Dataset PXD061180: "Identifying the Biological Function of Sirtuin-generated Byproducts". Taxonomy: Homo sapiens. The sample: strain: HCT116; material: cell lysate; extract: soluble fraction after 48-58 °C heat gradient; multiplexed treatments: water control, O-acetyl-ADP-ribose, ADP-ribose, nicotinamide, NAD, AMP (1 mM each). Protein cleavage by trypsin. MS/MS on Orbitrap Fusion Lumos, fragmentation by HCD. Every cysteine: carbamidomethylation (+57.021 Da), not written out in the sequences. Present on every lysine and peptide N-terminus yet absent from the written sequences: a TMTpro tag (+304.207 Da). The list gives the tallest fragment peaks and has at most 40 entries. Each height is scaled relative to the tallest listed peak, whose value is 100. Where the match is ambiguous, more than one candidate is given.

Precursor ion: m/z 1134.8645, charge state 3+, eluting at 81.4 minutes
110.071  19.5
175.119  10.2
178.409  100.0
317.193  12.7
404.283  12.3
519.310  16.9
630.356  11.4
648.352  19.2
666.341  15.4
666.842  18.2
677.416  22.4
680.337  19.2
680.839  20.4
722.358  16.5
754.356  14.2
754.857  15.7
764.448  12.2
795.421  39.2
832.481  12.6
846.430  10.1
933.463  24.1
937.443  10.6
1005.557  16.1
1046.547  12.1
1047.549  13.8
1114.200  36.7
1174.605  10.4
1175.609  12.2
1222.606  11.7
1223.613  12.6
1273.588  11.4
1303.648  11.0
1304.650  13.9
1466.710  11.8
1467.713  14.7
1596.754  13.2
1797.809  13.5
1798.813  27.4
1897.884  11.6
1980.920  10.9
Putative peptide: VDEFPLCGHM(ox)VSDEYEQLSSEALEAAR (high)
Mods: oxidation on M10 | Matched intensity: 55% | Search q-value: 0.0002 | Protein match: Large ribosomal subunit protein uL16 (RPL10, P27635) | Protein's organism: Homo sapiens | Measured neutral mass: 3401.572 Da | Order not shown by the fragments: P5-L6, C7-G8, M10-V11, S12-E14, S20-E21, A22-E24
Labelled peaks: [(110.071, "imm(H)"), (175.119, "y1"), (317.193, "y3"), (404.283, "b1"), (519.310, "b2"), (630.356, "y6"), (648.352, "b3"), (680.337, "b9²⁺"), (680.839, "b9²⁺ 13C"), (795.421, "b4"), (846.430, "y8"), (933.463, "y9"), (1005.557, "b6"), (1046.547, "y10"), (1047.549, "y10 13C"), (1174.605, "y11"), (1175.609, "y11 13C"), (1222.606, "b8"), (1223.613, "b8 13C"), (1303.648, "y12"), (1304.650, "y12 13C"), (1466.710, "y13"), (1467.713, "y13 13C"), (1797.809, "y16"), (1798.813, "y16 13C")]